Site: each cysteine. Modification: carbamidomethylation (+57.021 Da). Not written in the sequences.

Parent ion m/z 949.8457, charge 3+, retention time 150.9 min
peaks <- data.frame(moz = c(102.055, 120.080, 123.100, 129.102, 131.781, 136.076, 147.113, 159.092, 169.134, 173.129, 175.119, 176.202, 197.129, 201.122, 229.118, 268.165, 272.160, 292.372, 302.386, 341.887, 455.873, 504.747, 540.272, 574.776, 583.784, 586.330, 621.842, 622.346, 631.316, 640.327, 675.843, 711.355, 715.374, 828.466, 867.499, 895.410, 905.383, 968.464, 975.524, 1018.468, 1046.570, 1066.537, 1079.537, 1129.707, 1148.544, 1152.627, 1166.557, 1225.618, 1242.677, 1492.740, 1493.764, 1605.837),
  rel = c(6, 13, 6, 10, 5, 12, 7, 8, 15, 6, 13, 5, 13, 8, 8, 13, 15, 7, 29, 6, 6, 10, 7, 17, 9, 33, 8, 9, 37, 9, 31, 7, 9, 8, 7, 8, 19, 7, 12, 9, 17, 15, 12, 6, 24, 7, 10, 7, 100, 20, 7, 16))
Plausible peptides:
#1 [Gln->pyro-Glu]-QRPALGECLASLAAAIPVAFLEPSLNR, probability 99%
Chemical formula: C127H207N35O37S
Calculated monoisotopic mass: 2846.5113 Da
Error: +1.4 ppm
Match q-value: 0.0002
Observed mass: 2846.515 Da
Residues whose order the peaks leave open: Q1-C8, P17-V18, P23-N26
Peak labels: y11 at 1242.68 | b12-H2O 2+ at 631.32 | y5 at 586.33 | b13 2+ at 675.84 | b11-H2O at 1148.54 | b15 at 1492.74 | b11-H2O 2+ at 574.78 | y9 at 1046.57 | b16 at 1605.84 | PV-CO internal at 169.13 | LAS internal at 272.16 | PVA internal at 268.17 | PV internal at 197.13 | y1 at 175.12 | imm(F) at 120.08 | y8 at 975.52 | b10 at 1079.54 | b11 at 1166.56 | b9 2+ at 504.75 | y11 2+ isotope at 622.35 | b12 2+ at 640.33 | b11 2+ at 583.78 | y6 at 715.37 | y11 2+ at 621.84 | b8 at 895.41 | SL internal at 201.12 | y7 at 828.47 | b10 2+ at 540.27 | b15 isotope at 1493.76 | b14 2+ at 711.36 | SL-CO internal at 173.13 | imm(E) at 102.06

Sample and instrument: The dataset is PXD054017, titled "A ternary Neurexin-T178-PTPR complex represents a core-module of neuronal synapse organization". The study covers Mus musculus and Rattus norvegicus. Recorded for this sample: material: brain membrane fraction; treatment: none (input membranes); method: Q Exactive HF-X, HCD top25. The proteins had been digested by trypsin. Peptide fragmentation: HCD.